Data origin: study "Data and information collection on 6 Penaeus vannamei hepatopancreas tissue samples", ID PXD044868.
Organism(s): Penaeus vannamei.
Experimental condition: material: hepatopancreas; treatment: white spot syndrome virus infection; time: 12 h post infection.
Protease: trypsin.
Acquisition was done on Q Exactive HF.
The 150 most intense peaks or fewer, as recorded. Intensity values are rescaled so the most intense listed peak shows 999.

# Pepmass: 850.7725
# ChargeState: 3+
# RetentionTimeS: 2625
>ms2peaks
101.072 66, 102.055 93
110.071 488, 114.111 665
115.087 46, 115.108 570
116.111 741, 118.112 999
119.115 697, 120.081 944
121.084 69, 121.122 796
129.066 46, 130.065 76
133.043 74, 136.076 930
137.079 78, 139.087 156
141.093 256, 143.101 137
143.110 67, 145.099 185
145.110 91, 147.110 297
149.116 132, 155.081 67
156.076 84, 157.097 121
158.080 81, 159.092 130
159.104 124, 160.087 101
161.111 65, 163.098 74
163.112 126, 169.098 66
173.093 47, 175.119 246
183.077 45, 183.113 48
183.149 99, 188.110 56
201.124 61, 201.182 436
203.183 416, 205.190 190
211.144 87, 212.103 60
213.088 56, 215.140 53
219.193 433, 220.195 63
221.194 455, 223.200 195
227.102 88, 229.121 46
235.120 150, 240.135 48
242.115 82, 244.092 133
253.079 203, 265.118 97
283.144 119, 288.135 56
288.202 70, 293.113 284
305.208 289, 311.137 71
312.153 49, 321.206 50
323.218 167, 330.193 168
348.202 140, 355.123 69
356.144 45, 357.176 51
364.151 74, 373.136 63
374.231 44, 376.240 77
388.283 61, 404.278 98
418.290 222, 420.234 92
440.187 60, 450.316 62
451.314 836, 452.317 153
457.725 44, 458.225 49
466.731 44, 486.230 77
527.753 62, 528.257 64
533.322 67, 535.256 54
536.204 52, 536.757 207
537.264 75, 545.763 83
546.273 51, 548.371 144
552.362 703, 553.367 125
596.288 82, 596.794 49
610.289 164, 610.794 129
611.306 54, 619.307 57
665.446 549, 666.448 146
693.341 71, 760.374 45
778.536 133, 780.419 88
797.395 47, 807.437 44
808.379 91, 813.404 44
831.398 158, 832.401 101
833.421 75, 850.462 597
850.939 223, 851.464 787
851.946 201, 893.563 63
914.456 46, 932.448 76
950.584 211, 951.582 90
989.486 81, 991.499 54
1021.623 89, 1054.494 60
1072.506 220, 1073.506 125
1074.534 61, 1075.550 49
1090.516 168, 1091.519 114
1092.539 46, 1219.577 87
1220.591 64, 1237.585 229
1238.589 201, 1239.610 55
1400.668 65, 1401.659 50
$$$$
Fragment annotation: 451.314: y1+, 552.362: y2+, 665.446: y3+, 778.536: y4+, 893.563: y5+, 950.584: y6+, 1021.623: y7+, 235.120: b2+, 348.202: b3+, 760.374: b7+, 831.398: b8+, 932.448: b9+, 466.731: b9++, 989.486: b10+, 1090.516: b11+, 545.763: b11++, 1237.585: b12+, 619.307: b12++, 1400.668: b13+, 330.193: b3-H2O+, 813.404: b8-H2O+, 457.725: b9-H2O++, 486.230: b10-H2O++, 1072.506: b11-H2O+, 536.757: b11-H2O++, 1219.577: b12-H2O+, 610.289: b12-H2O++, 101.072: internal GA-CO, 129.066: internal GA, 145.099: internal AT-CO, 155.081: internal AT-H2O, 173.093: internal AT, 183.149: internal PI-CO, 201.124: internal DI-CO, 211.144: internal PI, 215.140: internal LT, 227.102: internal PE, 229.121: internal DI, 244.092: internal AGD, 265.118: internal YE-CO, 283.144: internal FY-CO, 293.113: internal YE, 311.137: internal FY, 356.144: internal PEE, 357.176: internal AGDI, 364.151: internal YEA, 373.136: internal EAGD, 102.055: E immonium, 110.071: H immonium, 136.076: Y immonium, 114.111: reporter ion, 115.108: reporter ion, 116.111: reporter ion, 118.112: reporter ion, 119.115: reporter ion, 121.122: reporter ion, 137.079: Y immonium isotope, 452.317: y1+ isotope, 458.225: b9-H2O++ isotope, 537.264: b11-H2O++ isotope, 553.367: y2+ isotope, 610.794: b12-H2O++ isotope, 666.448: y3+ isotope, 832.401: b8+ isotope, 951.582: y6+ isotope, 1073.506: b11-H2O+ isotope, 1091.519: b11+ isotope, 1238.589: b12+ isotope
Hits:
1. HPIPEEGATGTFYEAGDILTK[iTRAQ8plex] (confidence 99%)
Chemical formula: C108[13C]7H176N27[15N]O37
Mass error: +0.0 ppm
Explained intensity: 56%
Backbone bonds with an ion: 16 of 20
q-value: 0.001
Residues the ladder does not order: H1-P2, P4-G7